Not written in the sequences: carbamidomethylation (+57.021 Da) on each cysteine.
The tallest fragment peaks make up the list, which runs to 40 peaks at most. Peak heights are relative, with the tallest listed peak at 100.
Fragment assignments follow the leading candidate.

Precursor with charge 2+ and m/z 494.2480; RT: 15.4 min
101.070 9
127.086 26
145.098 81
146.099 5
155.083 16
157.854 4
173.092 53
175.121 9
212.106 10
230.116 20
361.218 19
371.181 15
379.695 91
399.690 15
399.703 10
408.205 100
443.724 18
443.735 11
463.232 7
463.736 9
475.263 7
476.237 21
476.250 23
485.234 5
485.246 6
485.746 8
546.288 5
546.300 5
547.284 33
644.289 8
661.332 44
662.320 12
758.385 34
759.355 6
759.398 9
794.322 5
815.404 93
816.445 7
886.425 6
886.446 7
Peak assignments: y1 at 175.121, y3 at 361.218, y4 at 476.250, y5 at 547.284, y6 at 661.332, y7 at 758.385, y7++ at 379.695, y8 at 815.404, y8++ at 408.205, y9 at 886.446, y9++ at 443.724, b2 at 173.092, b3 at 230.116, y6-NH3 at 644.289, y7-NH3++ at 371.181, y8-NH3++ at 399.690, b2-H2O at 155.083, b3-H2O at 212.106, a2 at 145.098, prec-H2O++ at 485.246, prec-NH3++ at 485.746, a2 iso1 at 146.099, y7 iso1 at 759.398
Putative IDs:
  TAGPNADSVR: almost certain
Modified residues: none
Calculated monoisotopic mass: 986.4781 Da
Error: +3.4 ppm
Explained intensity: 82%
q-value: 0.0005
Observed mass: 986.481 Da

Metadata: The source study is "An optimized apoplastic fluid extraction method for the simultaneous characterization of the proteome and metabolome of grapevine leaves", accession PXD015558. Species sampled: Vitis vinifera. Sample conditions: material: leaf apoplastic fluid; extract: apoplastic proteins, methanol/ammonium acetate precipitated, in-gel trypsin digest. The protein sample was treated with trypsin for digestion. Acquisition was done on TripleTOF 6600.